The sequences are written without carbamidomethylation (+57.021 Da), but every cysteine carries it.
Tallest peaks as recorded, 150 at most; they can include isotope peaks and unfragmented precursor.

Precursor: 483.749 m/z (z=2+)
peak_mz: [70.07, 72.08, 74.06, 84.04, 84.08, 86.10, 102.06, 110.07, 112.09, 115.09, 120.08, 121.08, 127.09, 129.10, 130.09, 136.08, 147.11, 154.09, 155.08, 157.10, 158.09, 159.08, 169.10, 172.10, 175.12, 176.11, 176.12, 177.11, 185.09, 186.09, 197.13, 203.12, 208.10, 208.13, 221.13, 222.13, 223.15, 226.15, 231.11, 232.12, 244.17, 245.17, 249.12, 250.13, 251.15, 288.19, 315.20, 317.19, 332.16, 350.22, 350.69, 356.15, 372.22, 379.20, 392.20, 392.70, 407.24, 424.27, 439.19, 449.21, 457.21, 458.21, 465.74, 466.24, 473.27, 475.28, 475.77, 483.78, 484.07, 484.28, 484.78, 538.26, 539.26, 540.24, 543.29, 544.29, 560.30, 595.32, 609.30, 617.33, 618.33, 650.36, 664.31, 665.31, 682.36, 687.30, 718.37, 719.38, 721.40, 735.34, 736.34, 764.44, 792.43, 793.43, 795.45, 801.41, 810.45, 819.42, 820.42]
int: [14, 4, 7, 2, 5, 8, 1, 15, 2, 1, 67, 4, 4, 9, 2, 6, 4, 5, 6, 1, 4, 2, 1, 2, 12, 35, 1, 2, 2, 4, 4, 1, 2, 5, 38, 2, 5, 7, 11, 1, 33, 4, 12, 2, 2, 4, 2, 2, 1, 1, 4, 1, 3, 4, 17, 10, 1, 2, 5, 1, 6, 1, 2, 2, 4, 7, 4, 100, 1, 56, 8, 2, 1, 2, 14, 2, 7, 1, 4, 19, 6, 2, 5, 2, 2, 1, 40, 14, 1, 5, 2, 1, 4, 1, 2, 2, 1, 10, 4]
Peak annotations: 70.07 = Imm-P; 74.06 = Imm-T; 84.08 = Imm-K-NH3; 120.08 = Imm-F; 121.08 = Imm-F 13C; 129.10 = y1-H2O; 130.09 = y1-NH3; 147.11 = y1; 159.08 = internal-TG; 169.10 = internal-AP; 221.13 = a2; 222.13 = a2 13C; 226.15 = y2-H2O; 231.11 = b2-H2O; 232.12 = b2-H2O 13C; 244.17 = y2; 245.17 = y2 13C; 249.12 = b2; 250.13 = b2 13C; 315.20 = y3; 332.16 = b3-H2O; 350.69 = y8-H2O²⁺; 372.22 = y4; 473.27 = y5; 560.30 = y6; 617.33 = y7; 618.33 = y7 13C; 718.37 = y8; 719.38 = y8 13C; 801.41 = y9-H2O; 819.42 = y9
Match: FTTGSTGAPK
Estimated confidence: confident, 99%
PTMs: none
Formula: C42H67N11O15
Matched intensity: 44%
Bond coverage: 9 of 9
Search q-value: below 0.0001
Protein: Benzoate-CoA ligase (RAM_35745, A0A9R0P3P3)
Precursor neutral mass: 965.483 Da
Order not fixed by the main ion series: none

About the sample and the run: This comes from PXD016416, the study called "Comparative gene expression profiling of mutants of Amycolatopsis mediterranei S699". Sample origin: Amycolatopsis mediterranei S699. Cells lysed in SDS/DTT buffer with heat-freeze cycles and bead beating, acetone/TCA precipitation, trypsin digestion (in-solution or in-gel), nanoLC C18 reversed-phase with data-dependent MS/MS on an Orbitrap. Experimental condition: material: cells. The digesting enzyme was trypsin. Recorded on Q Exactive.